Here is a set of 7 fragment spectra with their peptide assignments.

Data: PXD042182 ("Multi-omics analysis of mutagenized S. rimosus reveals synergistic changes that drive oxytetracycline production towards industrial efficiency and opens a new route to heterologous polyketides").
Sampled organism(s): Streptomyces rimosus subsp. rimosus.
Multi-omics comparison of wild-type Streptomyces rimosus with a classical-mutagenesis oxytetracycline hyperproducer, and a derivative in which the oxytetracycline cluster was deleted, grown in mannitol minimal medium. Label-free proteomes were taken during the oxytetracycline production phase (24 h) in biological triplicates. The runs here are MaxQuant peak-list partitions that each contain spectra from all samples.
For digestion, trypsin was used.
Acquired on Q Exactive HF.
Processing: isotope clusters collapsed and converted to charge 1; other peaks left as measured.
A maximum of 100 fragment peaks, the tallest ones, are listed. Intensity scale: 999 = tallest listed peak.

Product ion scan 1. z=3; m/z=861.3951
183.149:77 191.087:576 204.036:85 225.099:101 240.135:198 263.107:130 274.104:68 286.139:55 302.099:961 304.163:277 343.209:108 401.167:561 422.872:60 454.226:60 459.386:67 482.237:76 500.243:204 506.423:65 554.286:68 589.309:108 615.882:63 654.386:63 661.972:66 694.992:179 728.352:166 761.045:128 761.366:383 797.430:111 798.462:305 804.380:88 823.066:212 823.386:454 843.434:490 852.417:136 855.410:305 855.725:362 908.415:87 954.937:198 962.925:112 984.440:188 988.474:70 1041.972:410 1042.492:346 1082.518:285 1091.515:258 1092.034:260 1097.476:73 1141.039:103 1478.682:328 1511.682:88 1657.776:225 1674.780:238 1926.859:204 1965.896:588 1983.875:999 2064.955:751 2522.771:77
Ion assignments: a3 274.104 | internal GEV 286.139 | b3 302.099 | y2 304.163 | b4 401.167 | b5 500.243 | y4 589.309 | prec-NH3(3+) 855.725 | b9 908.415 | y15-H2O(2+) 954.937 | y17(2+) 1041.972 | y18-H2O(2+) 1082.518 | y18(2+) 1091.515 | y19(2+) 1141.039 | y13 1674.780 | y15 1926.859 | y16-H2O 1965.896 | y16 1983.875 | y17-H2O 2064.955
What it could be: {"DGEVVVGHDEAVEREEQDREER": "strong"}
Calculated monoisotopic mass: 2581.1641 Da; Mass error: -0.2 ppm; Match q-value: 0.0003; Organism: Streptomyces rimosus; Order taken from the database: D1-E3, H8-D9, E10-D18, R19-E20, E21-R22

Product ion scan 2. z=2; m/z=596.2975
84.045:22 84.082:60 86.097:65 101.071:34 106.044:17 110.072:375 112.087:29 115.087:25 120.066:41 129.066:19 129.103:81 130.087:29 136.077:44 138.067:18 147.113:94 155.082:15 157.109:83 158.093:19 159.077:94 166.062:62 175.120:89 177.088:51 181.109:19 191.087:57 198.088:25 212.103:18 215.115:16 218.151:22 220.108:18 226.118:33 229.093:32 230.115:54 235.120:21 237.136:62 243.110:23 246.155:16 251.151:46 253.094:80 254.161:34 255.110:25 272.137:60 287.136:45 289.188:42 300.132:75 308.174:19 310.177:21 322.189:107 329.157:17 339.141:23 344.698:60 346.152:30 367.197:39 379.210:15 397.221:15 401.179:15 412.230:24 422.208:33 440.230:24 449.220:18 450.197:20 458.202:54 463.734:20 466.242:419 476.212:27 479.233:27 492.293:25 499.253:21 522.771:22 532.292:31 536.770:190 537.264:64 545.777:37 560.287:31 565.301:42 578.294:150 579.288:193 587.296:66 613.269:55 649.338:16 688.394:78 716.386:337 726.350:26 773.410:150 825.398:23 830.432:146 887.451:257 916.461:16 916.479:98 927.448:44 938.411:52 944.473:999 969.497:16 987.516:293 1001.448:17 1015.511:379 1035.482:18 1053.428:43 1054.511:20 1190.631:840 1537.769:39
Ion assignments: imm L/I 86.097 | internal GA-CO 101.071 | imm H 110.072 | imm R-NH3 112.087 | y1 120.066 | internal GA 129.066 | y2-H2O 159.077 | y2 177.088 | internal GGGG 229.093 | y3-H2O 230.115 | b2-NH3 237.136 | internal GGGA 243.110 | internal IH 251.151 | b2 254.161 | y4-H2O 287.136 | internal IHG 308.174 | y6-H2O 401.179 | b4-NH3 449.220 | y7-H2O 458.202 | b10-H2O(2+) 463.734 | b4 466.242 | y7 476.212 | b11-H2O(2+) 499.253 | b12(2+) 536.770 | internal PPDIH 560.287 | prec-H2O(2+) 587.296 | y8 613.269 | a6 688.394 | b6 716.386 | y9 726.350 | b7 773.410 | b8 830.432 | b9 887.451 | a10 916.479 | b10-NH3 927.448 | b10 944.473 | a11 987.516 | b11 1015.511 | y12 1035.482
What it could be: {"RPPDIHGGGGAGT": "very strong"}
Calculated monoisotopic mass: 1190.5792 Da; Mass error: +1.0 ppm; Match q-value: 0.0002; Organism: Streptomyces rimosus; Order taken from the database: P3-D4

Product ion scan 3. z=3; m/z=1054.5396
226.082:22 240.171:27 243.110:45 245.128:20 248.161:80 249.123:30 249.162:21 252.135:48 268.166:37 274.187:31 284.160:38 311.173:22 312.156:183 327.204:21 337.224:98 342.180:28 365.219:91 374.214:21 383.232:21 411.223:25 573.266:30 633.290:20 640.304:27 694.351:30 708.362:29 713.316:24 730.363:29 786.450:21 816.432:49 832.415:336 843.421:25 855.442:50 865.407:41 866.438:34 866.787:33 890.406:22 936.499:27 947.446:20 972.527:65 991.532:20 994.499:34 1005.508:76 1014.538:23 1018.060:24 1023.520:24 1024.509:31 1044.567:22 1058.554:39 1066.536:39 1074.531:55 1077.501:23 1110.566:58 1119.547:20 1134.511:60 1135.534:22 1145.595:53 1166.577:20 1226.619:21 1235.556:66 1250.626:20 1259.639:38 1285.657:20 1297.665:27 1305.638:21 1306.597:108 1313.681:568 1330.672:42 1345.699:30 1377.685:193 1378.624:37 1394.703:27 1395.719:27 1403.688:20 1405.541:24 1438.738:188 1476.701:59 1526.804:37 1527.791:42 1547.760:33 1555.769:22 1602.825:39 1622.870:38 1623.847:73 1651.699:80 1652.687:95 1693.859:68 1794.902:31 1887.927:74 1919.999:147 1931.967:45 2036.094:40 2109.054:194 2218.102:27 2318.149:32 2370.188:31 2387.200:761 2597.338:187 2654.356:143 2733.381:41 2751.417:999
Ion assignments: internal PGP 252.135 | internal APV 268.166 | a3 284.160 | b3 312.156 | internal APVP 365.219 | a4 383.232 | b4 411.223 | internal PDPLRD 694.351 | y7 832.415 | y8 947.446 | y19(2+) 1066.536 | y11 1313.681 | y15 1693.859 | y16 1794.902 | y17 1931.967 | y22-NH3 2370.188 | y22 2387.200 | y24 2597.338 | y25 2654.356 | y26-H2O 2733.381 | y26 2751.417
What it could be: {"[+42.0106]-TAPVPGPLPASSLHTPAPDPLRDPWTAAMR": "strong"}
Calculated monoisotopic mass: 3160.6128 Da; Mass error: -5.0 ppm; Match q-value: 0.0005; Organism: Streptomyces rimosus; Order taken from the database: T1-P3, P7-L8, P9-S11, S12-L13, P16-D19, P20-R22, P24-R30

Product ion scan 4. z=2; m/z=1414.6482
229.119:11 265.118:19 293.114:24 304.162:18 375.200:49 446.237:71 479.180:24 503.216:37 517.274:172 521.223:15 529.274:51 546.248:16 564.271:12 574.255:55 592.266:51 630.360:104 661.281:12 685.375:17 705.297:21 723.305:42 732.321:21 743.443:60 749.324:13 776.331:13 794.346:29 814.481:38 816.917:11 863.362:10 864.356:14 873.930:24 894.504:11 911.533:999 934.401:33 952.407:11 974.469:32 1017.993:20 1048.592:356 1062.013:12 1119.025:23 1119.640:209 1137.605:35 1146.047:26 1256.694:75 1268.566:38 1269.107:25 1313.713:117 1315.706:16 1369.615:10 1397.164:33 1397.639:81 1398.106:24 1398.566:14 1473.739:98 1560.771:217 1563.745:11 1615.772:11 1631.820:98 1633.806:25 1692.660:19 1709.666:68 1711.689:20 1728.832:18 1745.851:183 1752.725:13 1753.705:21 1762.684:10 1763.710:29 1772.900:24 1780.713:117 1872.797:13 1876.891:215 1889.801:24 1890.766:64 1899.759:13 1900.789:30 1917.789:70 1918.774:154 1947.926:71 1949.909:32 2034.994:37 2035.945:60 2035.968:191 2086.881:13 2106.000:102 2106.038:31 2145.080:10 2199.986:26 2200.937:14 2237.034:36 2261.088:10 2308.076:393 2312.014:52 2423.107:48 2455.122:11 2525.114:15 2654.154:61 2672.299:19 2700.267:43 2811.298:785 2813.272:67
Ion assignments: internal LD 229.119 | a2 265.118 | b2 293.114 | y2 304.162 | y3 375.200 | y4 446.237 | b4-H2O 503.216 | y5 517.274 | b4 521.223 | a5 564.271 | b5-H2O 574.255 | b5 592.266 | y6 630.360 | b6-H2O 705.297 | b6 723.305 | y7 743.443 | b7-H2O 776.331 | b7 794.346 | y8 814.481 | b8-H2O 863.362 | y9-NH3 894.504 | y9 911.533 | b9-H2O 934.401 | b9 952.407 | y19(2+) 974.469 | y20(2+) 1017.993 | y10 1048.592 | y22(2+) 1119.025 | y11 1119.640 | y12 1256.694 | y13 1313.713 | y14 1473.739 | y15 1560.771 | y16 1631.820 | b16-NH3 1692.660 | b16 1709.666 | y17-NH3 1728.832 | y17 1745.851 | a17 1752.725 | b17-H2O 1762.684 | b17 1780.713 | y18 1876.891 | b18-H2O 1899.759 | b18 1917.789 | y19 1947.926 | y21 2106.000 | y22 2237.034 | y23 2308.076 | b22 2312.014 | y24 2423.107 | b25 2525.114
What it could be: {"EYLDAMASAMNASC[+57.0215]GHAHPALIAAAER": "very strong"}
Calculated monoisotopic mass: 2827.2840 Da; Mass error: -0.8 ppm; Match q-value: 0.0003; Organism: Streptomyces rimosus; Order taken from the database: E1-Y2, E26-R27

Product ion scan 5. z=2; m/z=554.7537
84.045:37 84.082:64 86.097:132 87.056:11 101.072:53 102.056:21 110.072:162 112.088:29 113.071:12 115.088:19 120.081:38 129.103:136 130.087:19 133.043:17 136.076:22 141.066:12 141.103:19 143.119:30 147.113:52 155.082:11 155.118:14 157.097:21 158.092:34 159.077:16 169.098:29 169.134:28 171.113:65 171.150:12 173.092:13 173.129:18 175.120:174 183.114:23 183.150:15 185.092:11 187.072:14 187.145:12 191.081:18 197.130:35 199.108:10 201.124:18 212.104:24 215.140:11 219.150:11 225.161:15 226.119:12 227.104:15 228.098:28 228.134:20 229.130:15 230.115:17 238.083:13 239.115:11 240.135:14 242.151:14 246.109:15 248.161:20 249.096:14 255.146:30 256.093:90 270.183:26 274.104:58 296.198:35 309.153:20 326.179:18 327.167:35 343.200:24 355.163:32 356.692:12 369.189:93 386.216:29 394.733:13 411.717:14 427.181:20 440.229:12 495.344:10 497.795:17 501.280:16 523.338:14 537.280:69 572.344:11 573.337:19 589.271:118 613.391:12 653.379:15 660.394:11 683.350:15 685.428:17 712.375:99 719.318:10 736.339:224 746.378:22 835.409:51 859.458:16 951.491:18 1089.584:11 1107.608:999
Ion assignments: imm E-H2O 84.045 | imm N 87.056 | imm E 102.056 | imm R-NH3 112.088 | imm F 120.081 | y1-NH3 158.092 | y1 175.120 | a3 246.109 | b3-H2O 256.093 | b3 274.104 | b4-H2O 355.163 | y5 589.271 | y6-NH3 719.318 | y6 736.339 | y7 835.409
What it could be: {"DGTVFGNNER": "strong"}
Calculated monoisotopic mass: 1107.4945 Da; Mass error: -1.5 ppm; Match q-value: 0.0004; Organism: Streptomyces rimosus; Order taken from the database: D1-T3, G6-E9

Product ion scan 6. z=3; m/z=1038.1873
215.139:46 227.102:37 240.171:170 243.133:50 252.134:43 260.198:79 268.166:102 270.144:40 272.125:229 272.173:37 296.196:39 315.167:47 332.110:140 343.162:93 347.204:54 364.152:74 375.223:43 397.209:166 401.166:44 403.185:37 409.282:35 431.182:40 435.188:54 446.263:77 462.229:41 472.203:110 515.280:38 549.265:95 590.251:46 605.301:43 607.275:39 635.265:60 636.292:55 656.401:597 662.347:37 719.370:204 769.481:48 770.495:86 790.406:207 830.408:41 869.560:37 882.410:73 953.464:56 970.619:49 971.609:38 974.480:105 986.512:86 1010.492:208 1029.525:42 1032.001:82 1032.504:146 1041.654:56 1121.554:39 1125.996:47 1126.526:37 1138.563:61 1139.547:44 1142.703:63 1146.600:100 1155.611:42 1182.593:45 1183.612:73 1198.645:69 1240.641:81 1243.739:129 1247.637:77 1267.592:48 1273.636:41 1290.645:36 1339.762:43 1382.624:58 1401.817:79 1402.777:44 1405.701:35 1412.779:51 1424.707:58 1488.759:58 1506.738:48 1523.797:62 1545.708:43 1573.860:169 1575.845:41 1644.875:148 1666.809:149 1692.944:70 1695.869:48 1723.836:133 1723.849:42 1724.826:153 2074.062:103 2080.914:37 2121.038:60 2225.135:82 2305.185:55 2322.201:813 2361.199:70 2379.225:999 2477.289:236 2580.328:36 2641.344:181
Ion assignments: internal GPP 252.134 | y2 260.198 | b3 272.125 | a4 315.167 | internal ESD 332.110 | b4 343.162 | internal AEY 364.152 | y3 375.223 | internal PLAD 397.209 | internal EAAE 401.166 | internal AAEY 435.188 | y4 446.263 | b5 472.203 | a6 607.275 | b6 635.265 | y6 656.401 | y7 769.481 | prec-NH3(3+) 1032.504 | y11 1339.762 | y13-H2O 1523.797 | y19 2225.135 | y20-NH3 2305.185 | y20 2322.201 | y21-H2O 2361.199 | y21 2379.225 | y23 2641.344
What it could be: {"AEAAEYVGPPTELNESDRVEWIPLADLK": "strong"}
Calculated monoisotopic mass: 3111.5401 Da; Mass error: +0.0 ppm; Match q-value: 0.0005; Organism: Streptomyces rimosus; Order taken from the database: A1-A3, P10-D17, R18-W21, P23-L24, L27-K28

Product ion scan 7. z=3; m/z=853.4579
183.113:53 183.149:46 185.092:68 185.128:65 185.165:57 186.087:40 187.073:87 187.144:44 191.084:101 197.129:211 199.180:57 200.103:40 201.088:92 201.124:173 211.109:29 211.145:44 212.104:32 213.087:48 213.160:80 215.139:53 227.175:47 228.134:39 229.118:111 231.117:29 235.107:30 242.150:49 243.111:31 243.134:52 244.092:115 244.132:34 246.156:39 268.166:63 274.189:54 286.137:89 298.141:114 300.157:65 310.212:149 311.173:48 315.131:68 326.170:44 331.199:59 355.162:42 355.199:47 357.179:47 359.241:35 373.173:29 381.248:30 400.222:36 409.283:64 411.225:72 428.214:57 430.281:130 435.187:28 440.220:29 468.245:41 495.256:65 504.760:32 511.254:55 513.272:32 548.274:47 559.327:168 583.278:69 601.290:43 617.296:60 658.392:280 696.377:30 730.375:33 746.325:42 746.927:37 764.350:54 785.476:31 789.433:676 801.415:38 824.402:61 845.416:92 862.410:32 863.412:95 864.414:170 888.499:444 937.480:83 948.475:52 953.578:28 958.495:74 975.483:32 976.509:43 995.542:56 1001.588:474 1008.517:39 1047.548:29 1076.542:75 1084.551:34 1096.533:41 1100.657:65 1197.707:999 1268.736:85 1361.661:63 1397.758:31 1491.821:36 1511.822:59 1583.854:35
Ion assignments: internal LA 185.128 | internal VL-CO 185.165 | internal AGG 186.087 | internal GE 187.073 | internal PV 197.129 | internal EA 201.088 | a2 201.124 | b2-H2O 211.109 | internal VL 213.160 | b2 229.118 | internal VM 231.117 | internal LAG 242.150 | internal GGE 244.092 | y2 246.156 | internal APV 268.166 | b3-H2O 298.141 | internal VEA 300.157 | internal PVL 310.212 | internal AGGE 315.131 | internal GEAP 355.162 | y3 359.241 | internal SIGD 373.173 | internal PVLV 409.283 | b4-H2O 411.225 | y4 430.281 | internal GDYV 435.187 | b5-H2O 468.245 | y5 559.327 | b6-H2O 583.278 | b6 601.290 | y6 658.392 | b7-H2O 746.325 | b7 764.350 | y7 789.433 | b8-H2O 845.416 | b8 863.412 | y8 888.499 | b9-H2O 958.495 | b9 976.509 | y9 1001.588 | b10 1047.548 | y10 1100.657 | y11 1197.707 | y12 1268.736 | b14 1361.661 | y13 1397.758 | y15 1511.822
What it could be: {"EVSIGDYVLAGGEAPVLVMVEAIAR": "very strong"}
Calculated monoisotopic mass: 2557.3462 Da; Mass error: +2.2 ppm; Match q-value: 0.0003; Organism: Streptomyces rimosus; Order taken from the database: E1-V2, S3-D6, A24-R25